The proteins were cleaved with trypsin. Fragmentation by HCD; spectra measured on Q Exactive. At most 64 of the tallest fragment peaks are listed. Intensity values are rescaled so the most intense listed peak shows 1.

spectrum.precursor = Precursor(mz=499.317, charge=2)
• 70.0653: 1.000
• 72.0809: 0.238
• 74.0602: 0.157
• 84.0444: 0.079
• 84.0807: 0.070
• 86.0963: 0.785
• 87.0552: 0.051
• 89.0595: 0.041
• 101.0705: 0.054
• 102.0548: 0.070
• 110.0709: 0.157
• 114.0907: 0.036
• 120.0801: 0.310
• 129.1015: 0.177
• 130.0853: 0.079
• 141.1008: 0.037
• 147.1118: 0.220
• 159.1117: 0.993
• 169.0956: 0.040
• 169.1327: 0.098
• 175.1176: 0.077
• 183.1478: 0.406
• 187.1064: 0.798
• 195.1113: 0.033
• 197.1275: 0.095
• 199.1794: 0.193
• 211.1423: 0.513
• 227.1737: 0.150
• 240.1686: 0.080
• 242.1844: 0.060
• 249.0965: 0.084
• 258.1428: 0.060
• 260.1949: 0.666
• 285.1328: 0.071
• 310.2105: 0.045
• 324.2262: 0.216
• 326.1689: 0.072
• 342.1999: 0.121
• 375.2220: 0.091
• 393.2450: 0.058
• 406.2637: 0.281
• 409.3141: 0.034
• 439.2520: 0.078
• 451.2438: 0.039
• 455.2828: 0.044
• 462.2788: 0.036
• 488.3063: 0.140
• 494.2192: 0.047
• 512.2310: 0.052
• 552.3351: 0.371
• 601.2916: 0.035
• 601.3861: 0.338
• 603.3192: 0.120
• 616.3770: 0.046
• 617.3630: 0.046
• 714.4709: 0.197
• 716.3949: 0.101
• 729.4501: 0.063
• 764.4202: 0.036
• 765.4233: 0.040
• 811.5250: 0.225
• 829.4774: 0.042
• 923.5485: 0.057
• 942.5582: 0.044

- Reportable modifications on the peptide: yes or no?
  Modifications to report: none.

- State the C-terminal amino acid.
  K, lysine.

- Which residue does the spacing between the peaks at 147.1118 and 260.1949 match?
  The separation is 113.0831, consistent with leucine or isoleucine (L/I) at residue mass 113.0841.

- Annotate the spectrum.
  y1: 147.1118
y2: 260.1949
y3: 375.2220
y4: 488.3063
y5: 601.3861
y6: 714.4709
y7: 811.5250
y7++: 406.2637
b2: 187.1064
y1-H2O: 129.1015
y1-NH3: 130.0853
y2-H2O: 242.1844
b2-H2O: 169.0956
a2: 159.1117
internal VP-CO: 169.1327
internal PL-CO: 183.1478
internal VP: 197.1275
internal LI-CO: 199.1794
internal PL: 211.1423
internal LI: 227.1737
internal VPL: 310.2105
internal PLI: 324.2262
internal IID: 342.1999
internal LIID: 455.2828
internal PLIID: 552.3351
imm(P): 70.0653
imm(V): 72.0809
imm(K-NH3): 84.0807
imm(L/I): 86.0963

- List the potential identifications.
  {"SVPLIIDIK": "confident, 99%"}

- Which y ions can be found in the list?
  y1, y2, y3, y4, y5, y6 and y7.